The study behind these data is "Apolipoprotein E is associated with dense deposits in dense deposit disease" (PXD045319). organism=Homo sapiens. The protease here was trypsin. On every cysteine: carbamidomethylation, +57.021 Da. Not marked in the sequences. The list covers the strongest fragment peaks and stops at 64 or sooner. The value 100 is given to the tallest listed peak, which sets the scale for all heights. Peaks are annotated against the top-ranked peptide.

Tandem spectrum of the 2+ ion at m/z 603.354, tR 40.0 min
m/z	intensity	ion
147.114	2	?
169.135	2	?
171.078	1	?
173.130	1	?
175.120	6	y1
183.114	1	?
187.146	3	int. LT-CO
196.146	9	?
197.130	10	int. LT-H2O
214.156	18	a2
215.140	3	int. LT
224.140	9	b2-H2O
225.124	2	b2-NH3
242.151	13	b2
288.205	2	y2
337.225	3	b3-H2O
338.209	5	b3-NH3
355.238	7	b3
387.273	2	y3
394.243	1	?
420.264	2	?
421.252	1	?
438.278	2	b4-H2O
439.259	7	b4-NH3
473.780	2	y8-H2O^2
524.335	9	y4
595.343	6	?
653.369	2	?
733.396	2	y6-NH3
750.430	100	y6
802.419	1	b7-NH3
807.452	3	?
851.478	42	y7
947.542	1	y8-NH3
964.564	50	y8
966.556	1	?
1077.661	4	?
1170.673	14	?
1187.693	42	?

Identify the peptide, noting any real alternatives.
QLLTPEHVLR
ID confidence: 99%

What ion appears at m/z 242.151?
m/z 242.151 corresponds to b2, i.e. the first 2 residues (QL), charge 1+.

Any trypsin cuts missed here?
None were missed.

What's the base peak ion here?
Assignment for m/z 750.430: y6, i.e. the last 6 residues (PEHVLR), charge 1+.

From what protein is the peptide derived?
Agrin (AGRN, O00468), residues 1801 to 1810.